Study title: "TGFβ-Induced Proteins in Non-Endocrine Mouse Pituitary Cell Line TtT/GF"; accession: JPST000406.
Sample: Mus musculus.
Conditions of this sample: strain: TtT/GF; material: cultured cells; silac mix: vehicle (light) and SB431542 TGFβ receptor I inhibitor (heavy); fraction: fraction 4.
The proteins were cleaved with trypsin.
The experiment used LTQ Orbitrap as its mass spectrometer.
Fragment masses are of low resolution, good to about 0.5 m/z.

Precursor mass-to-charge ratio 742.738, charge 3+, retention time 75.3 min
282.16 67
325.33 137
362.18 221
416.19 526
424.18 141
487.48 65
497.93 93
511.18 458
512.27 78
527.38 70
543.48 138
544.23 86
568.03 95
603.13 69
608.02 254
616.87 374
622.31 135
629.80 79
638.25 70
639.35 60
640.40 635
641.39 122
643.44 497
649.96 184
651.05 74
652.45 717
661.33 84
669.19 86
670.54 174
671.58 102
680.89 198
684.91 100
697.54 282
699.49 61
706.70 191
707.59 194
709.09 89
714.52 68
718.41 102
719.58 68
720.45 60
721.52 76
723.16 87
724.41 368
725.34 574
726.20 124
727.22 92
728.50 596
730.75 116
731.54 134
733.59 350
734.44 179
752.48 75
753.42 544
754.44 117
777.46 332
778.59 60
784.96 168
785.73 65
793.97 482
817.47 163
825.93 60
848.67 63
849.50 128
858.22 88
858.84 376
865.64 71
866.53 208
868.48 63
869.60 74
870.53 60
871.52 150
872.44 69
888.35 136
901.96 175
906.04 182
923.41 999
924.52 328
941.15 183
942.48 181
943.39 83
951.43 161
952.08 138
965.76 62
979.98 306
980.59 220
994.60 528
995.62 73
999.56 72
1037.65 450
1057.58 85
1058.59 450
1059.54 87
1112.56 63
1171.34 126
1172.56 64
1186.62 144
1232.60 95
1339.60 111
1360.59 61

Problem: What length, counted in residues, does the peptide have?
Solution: Peptide length = 22 residues.

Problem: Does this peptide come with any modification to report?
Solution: Yes: a heavy SILAC label on K1 and a heavy SILAC label on K22.

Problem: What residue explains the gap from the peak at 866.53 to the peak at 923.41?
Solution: For a gap of 56.88, the match is glycine (G), with residue mass 57.02.

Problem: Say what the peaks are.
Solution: [(325.33, "y3 +GDK(+6.02)"), (424.18, "y4 +V"), (511.18, "y5 +S"), (640.40, "y6 +E"), (753.42, "y7 +I"), (866.53, "y8 +I"), (923.41, "y9 +G"), (994.60, "y10 +A"), (497.93, "y10 2+"), (725.34, "y15 2+"), (906.04, "y18 2+ +PYT"), (416.19, "b4"), (777.46, "b7 +PYT"), (1232.60, "b12"), (616.87, "b12 2+"), (652.45, "b13 2+ +A"), (1360.59, "b14 +G"), (680.89, "b14 2+"), (793.97, "b16 2+ +II"), (858.84, "b17 2+ +E"), (901.96, "b18 2+ +S"), (951.43, "b19 2+ +V"), (979.98, "b20 2+ +G"), (1037.65, "b21 2+ +D"), (622.31, "y6-H2O"), (608.02, "b12-H2O 2+"), (643.44, "b13-H2O 2+"), (728.50, "b15-H2O 2+"), (784.96, "b16-H2O 2+"), (942.48, "b19-H2O 2+"), (849.50, "y8-NH3 or b17-H2O 2+"), (512.27, "y5 M+1"), (641.39, "y6 M+1"), (754.44, "y7 M+1"), (778.59, "b7 M+1"), (924.52, "y9 M+1"), (995.62, "y10 M+1")]

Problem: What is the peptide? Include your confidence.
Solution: K(+6.02)PALPYTPGSDVAGIIESVGDK(+6.02) (very high)

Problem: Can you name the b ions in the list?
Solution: b4, b7, b12, b13, b14, b16, b17, b18, b19, b20 and b21.

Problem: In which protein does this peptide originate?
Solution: Quinone oxidoreductase (Cryz, P47199), residues 62 to 83.

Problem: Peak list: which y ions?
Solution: y3, y4, y5, y6, y7, y8, y9, y10, y15 and y18.

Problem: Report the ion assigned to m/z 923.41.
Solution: The identity of the m/z 923.41 peak is y9: the last 9 residues (GIIESVGDK), charge 1+.